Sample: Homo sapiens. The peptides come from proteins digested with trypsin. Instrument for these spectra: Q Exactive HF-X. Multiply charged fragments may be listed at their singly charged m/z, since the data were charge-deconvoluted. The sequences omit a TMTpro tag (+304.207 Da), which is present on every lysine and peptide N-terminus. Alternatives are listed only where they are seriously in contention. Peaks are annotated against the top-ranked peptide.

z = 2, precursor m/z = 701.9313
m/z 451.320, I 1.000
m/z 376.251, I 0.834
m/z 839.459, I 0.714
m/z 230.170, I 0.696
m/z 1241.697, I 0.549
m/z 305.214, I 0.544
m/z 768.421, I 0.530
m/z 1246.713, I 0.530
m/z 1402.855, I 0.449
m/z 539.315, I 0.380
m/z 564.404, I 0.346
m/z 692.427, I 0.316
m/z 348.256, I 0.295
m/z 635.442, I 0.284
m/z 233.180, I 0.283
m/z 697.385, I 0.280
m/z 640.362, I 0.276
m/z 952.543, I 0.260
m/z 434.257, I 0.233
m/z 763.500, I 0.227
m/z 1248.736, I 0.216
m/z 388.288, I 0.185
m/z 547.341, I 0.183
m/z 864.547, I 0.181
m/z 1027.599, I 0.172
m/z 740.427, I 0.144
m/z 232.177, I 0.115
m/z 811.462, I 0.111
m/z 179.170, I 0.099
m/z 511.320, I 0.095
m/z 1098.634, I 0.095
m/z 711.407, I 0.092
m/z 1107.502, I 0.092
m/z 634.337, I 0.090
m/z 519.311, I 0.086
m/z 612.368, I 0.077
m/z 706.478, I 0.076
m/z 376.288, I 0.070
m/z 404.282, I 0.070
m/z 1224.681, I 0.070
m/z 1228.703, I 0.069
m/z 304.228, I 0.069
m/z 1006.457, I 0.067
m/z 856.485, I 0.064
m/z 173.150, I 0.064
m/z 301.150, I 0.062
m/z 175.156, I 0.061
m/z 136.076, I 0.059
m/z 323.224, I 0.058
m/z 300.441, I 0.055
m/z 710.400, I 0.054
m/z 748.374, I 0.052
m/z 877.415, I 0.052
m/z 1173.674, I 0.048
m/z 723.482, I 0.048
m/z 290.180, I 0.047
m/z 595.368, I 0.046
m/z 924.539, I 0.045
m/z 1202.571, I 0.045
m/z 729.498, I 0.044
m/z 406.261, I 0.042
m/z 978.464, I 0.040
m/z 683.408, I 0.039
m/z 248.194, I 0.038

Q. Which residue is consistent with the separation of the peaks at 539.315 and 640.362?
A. They sit 101.047 apart, and that matches threonine (T) (residue mass 101.048).

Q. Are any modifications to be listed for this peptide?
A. Modifications to report: none.

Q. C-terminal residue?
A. Lysine (K).

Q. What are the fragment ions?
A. y1 = 451.320 | y2 = 564.404 | y3 = 635.442 | y4 = 706.478 | y5 = 763.500 | y6 = 864.547 | b1 = 376.251 | b2 = 539.315 | b3 = 640.362 | b4 = 697.385 | b5 = 768.421 | b6 = 839.459 | b7 = 952.543 | a1 = 348.256 | a2 = 511.320 | a3 = 612.368 | a5 = 740.427 | a6 = 811.462 | precursor = 1402.855 | TGAA internal = 301.150 | imm Y = 136.076 | cleaved tag = 305.214

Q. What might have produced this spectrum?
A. AYTGAAIK, probability 99%

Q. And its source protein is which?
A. Collagen alpha-6(VI) chain (COL6A6, A6NMZ7), residues 306 to 313.